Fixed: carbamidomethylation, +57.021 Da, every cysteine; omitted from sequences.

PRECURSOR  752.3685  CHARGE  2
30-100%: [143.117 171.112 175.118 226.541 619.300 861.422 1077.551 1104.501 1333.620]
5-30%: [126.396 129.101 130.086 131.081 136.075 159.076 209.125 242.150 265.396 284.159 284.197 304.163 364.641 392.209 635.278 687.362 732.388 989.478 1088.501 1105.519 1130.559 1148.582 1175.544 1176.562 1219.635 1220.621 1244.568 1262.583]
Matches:
- AVASADQELSVEER (99%)
Chemical formula: C61H102N18O26 | Monoisotopic mass: 1502.7213 Da | Matched intensity: 54% | Residues whose order the peaks leave open: A1-V2, S10-E12
Ions assigned:
  171.112 b2
  143.117 a2
  1104.501 y9
  619.300 y5
  1333.620 y12
  861.422 y7
  175.118 y1
  732.388 y6
  1262.583 y11
  989.478 y8
  304.163 y2
  1175.544 y10
  242.150 b3
  159.076 int AS
  131.081 int AS-CO
  1244.568 y11-H2O

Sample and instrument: Conditions of this sample: material: tomb wall material. The enzyme used for digestion was trypsin. For these measurements the instrument was Orbitrap Exploris 480 and fragmentation was done by HCD.